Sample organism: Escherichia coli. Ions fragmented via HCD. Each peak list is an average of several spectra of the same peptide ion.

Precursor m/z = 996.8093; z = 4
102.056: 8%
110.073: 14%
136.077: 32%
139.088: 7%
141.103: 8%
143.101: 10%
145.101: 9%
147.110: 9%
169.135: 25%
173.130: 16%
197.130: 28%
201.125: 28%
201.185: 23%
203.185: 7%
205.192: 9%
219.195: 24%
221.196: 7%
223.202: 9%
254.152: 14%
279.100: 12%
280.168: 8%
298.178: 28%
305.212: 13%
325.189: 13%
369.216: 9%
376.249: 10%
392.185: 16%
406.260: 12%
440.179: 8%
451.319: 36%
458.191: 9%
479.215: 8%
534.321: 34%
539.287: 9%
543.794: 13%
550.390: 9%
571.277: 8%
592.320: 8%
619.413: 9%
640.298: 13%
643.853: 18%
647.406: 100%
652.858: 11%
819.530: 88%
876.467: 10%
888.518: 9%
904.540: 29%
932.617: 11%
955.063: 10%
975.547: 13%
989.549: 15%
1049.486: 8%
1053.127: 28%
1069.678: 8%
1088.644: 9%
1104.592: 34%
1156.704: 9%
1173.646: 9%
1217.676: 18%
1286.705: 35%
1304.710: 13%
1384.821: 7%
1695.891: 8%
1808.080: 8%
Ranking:
  [iTRAQ8plex]-TQLPSGSELSLYDIAPVTPGVAVDLSHIPTAVK[iTRAQ8plex], firm, 99%
Intensity explained: 77% | Bonds covered: 20 of 32 | Protein's organism: Escherichia coli
Peak assignments: 647.41 b3; 819.53 y5; 451.32 y1; 1286.71 b10-H2O; 1104.59 b8; 534.32 b2; 136.08 Y immonium; 904.54 y15^2; 1053.13 y18^2; 298.18 internal-LPS; 201.13 internal-LS; 197.13 internal-PV; 169.14 internal-PV-CO; 1217.68 b9; 173.13 internal-LS-CO; 392.19 internal-LYD; 110.07 H immonium; 254.15 internal-PGV; 975.55 b7; 325.19 internal-PGVA; 305.21 intact tag; 1304.71 b10; 406.26 b1; 279.10 internal-YD; 932.62 y6; 955.06 y16^2; 369.22 internal-APVT; 619.41 a3; 458.19 internal-PSGSE; 1088.64 y19^2; 539.29 internal-PGVAVD; 1156.70 y8; 888.52 b6; 550.39 y2; 1695.89 b13; 1069.68 y7; 571.28 internal-PSGSEL; 479.22 internal-SLYD; 102.06 E immonium; 280.17 internal-LPS-H2O; 1808.08 y15; 1384.82 y10